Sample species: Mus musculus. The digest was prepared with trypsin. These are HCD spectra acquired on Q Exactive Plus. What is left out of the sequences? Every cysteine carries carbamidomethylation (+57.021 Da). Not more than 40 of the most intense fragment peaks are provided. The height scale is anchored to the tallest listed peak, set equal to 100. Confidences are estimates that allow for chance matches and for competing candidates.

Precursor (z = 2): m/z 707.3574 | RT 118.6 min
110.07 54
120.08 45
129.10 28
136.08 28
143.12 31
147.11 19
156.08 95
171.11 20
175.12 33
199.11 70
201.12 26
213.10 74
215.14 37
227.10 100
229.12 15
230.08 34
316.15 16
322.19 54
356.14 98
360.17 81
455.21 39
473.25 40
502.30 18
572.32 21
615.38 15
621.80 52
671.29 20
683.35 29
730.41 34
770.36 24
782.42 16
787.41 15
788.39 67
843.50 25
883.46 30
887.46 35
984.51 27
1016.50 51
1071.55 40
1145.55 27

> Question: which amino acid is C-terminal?
R, arginine.

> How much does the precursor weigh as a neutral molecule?
1412.700 Da, the result of (m/z minus 1.00728) times 2.

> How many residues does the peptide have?
The peptide has 13 residues.

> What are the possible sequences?
GGDLSTTVFVDFR
Estimated confidence: 0.99
Alternatives: none

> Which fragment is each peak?
ion	m/z
y1	175.12
y2	322.19
y5	683.35
y6	782.42
y7	883.46
y8	984.51
y9	1071.55
b3	230.08
immonium F	120.08

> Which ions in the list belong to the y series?
y1, y2, y5, y6, y7, y8 and y9.